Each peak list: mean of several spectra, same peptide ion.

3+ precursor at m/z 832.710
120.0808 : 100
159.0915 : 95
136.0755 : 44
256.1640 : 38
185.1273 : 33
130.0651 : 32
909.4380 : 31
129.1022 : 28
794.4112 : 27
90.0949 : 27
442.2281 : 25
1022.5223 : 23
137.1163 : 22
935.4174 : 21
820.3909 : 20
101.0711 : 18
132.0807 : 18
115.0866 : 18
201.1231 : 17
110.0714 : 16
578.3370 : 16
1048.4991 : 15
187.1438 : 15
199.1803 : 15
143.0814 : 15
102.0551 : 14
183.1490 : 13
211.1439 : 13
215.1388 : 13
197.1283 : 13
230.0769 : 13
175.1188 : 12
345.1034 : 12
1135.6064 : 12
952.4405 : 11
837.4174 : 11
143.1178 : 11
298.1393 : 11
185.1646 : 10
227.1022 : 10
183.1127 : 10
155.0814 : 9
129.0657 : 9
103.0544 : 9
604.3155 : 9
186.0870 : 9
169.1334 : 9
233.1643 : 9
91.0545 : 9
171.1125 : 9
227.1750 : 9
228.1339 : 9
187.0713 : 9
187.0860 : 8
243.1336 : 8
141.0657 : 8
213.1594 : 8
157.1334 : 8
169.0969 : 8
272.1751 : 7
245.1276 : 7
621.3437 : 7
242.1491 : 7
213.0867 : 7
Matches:
* AANDDLLNSFW(co2)LLDSEK(co2)GEAR(co2) 0.60
* something unlisted 0.40
Fragment annotation: imm. E (102.06); a2 (115.09); imm. F (120.08); b2 (143.08); imm. W (159.09); internal NDD (345.10); internal FW(co2)LL (604.32)

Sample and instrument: Sample species: Escherichia coli. Fragmentation | HCD.